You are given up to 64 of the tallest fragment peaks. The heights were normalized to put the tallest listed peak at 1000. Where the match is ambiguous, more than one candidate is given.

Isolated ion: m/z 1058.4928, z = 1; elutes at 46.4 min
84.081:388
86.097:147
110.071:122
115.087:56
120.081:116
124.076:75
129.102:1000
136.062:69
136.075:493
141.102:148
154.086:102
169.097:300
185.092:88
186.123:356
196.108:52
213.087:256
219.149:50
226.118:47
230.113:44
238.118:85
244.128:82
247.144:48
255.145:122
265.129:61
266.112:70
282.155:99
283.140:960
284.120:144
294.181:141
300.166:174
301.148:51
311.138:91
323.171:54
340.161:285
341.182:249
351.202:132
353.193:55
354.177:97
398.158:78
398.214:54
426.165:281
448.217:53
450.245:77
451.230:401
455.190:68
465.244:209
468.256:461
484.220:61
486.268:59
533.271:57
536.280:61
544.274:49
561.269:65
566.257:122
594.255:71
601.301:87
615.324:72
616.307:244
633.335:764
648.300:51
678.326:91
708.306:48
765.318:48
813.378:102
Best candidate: YFDPANGKF
Assignment confidence: firm, 99%
Modified residues: none; Error: -1.3 ppm; Bond coverage: 6 of 8; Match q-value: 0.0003
Peak labels:
- y2, 294.181
- y3, 351.202
- y4, 465.244
- y5, 536.280
- y6, 633.335
- b2, 311.138
- b3, 426.165
- b5, 594.255
- b7, 765.318
- y4-NH3, 448.217
- y6-NH3, 616.307
- a2, 283.140
- a5, 566.257
- NGK internal, 300.166
- PANG internal, 340.161
- PANGK internal, 468.256
- Imm-K-NH3, 84.081
- Imm-F, 120.081
- Imm-Y, 136.075

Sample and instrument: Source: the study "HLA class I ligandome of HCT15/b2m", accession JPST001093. Sample species: Homo sapiens. Measurement was carried out with no protease digestion. The spectra were recorded on Q Exactive.